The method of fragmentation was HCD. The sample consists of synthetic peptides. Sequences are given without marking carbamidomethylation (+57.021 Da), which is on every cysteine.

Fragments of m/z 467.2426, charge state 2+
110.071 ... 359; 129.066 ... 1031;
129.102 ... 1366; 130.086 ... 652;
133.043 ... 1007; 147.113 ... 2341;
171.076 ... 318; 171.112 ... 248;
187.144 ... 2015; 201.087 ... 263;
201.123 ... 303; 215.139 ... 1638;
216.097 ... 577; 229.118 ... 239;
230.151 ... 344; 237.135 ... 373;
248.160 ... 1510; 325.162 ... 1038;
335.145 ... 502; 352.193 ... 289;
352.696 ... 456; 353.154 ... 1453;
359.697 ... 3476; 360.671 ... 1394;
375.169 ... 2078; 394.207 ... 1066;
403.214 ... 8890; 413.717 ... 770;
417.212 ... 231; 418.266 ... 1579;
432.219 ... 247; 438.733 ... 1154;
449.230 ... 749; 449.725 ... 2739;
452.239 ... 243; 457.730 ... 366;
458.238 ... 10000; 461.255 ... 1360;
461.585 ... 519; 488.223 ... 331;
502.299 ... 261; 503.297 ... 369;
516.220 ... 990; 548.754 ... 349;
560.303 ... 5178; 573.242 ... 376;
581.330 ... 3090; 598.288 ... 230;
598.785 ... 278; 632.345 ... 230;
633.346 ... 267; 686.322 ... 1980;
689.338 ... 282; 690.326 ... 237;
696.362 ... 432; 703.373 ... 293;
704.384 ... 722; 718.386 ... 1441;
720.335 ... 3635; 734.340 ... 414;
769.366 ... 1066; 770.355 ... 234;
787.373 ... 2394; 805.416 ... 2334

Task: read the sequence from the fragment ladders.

Precursor m/z 467.2426 at 2+ works out to 932.471 Da neutral mass.

y ladder, starting at 19.018 for water plus a proton, read from the C-terminus:
y1 147.113: +128.095 = K
y2 248.160: +101.047 = T
y4 418.266: +170.106 = a gap consistent with A + V, or G + L/I
y5 581.330: +163.064 = Y
y6 718.386: +137.056 = H
y7 805.416: +87.030 = S
Step from the final y ion to the whole peptide (MH+): 128.06 = a gap consistent with Q, or A + G

Series: b; read from: N-terminus; start: a proton (1.007):
b 129.066: +128.059 = a gap consistent with Q, or A + G
b 216.097: +87.031 = S
b 353.154: +137.057 = H
b 516.220: +163.066 = Y
b 573.242: +57.022 = G
b 686.322: +113.080 = L/I
b 787.373: +101.051 = T
Subtracting water and the last b ion from MH+: 128.09 = K

Putting the steps together: [128.059]SHYGLTK. This is not a full sequence. L stands for leucine or isoleucine, which have the same mass.

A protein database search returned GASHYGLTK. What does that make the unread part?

GA weighs 128.059, for the gap of 128.059.
Calculated mass 932.472 Da; observed 932.471 Da.

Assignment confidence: near certain
Fragment matches: H immonium 110.071, b2 129.066, y1-H2O 129.102, y1-NH3 130.086, y1 147.113, internal-GL 171.112, internal-LT-CO 187.144, y4-NH3(2+) 201.123, internal-LT 215.139, b3 216.097, y2-H2O 230.151, y2 248.160, a4 325.162, b4-H2O 335.145, b4 353.154, y6(2+) 359.697, y7-H2O(2+) 394.207, y7(2+) 403.214, y4 418.266, y8(2+) 438.733, p-H2O(2+) 458.238, a5 488.223, b5 516.220, b6 573.242, y5 581.330, b7 686.322, y6 718.386, b8-H2O 769.366, b8 787.373, y7 805.416